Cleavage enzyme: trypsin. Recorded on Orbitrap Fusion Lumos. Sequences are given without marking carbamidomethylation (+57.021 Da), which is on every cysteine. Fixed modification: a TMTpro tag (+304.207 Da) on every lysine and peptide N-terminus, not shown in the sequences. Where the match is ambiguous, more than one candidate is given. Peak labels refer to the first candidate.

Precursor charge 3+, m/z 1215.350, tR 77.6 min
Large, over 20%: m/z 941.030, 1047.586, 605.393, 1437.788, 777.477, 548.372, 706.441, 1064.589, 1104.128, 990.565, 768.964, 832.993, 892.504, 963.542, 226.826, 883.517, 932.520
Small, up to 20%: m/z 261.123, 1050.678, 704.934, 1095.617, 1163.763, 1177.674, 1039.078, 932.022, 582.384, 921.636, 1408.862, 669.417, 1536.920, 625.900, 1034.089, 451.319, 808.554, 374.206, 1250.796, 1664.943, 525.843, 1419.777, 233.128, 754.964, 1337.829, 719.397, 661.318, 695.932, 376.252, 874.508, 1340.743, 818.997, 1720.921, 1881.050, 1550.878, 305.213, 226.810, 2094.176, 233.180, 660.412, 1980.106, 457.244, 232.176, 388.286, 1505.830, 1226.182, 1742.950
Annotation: {"451.319": "y1 +K", "548.372": "y2 +P", "605.393": "y3 +G", "706.441": "y4 +T", "777.477": "y5 +A", "892.504": "y6 +D", "963.542": "y7 +A", "1064.589": "y8 +T", "1177.674": "y9 +I", "1340.743": "y10 +Y", "1437.788": "y11 +P", "719.397": "y11++", "1550.878": "y12 +L", "376.252": "b1 +A", "808.554": "b2 +K", "921.636": "b3 +I", "1050.678": "b4 +E", "525.843": "b4++", "1163.763": "b5 +L", "582.384": "b5++", "1250.796": "b6 +S", "625.900": "b6++", "1337.829": "b7 +S", "669.417": "b7++", "1408.862": "b8 +A", "704.934": "b8++", "1536.920": "b9 +Q", "768.964": "b9++", "832.993": "b10++ +Q", "883.517": "b11++ +T", "1881.050": "b12 +D", "941.030": "b12++", "1980.106": "b13 +V", "990.565": "b13++", "2094.176": "b14 +N", "1047.586": "b14++", "1104.128": "b15++ +L", "1419.777": "y11-H2O", "660.412": "b7-H2O++", "695.932": "b8-H2O++", "932.022": "b12-H2O++", "932.520": "b12-NH3++", "1039.078": "b14-NH3++", "1095.617": "b15-NH3++", "233.128": "int PY-CO", "261.123": "int PY", "374.206": "int LPY", "661.318": "int PYITAD", "305.213": "cleaved tag"}
Assignment: AKIELSSAQQTDVNLPYITADATGPK
Estimated probability: 99%
PTMs: only the fixed ones; Elemental formula: C143[13C]21H270N34[15N]6O51; Monoisotopic mass: 3643.0290 Da; Matched intensity: 92%; Bond coverage: 25 of 25; Order not fixed by the main ion series: none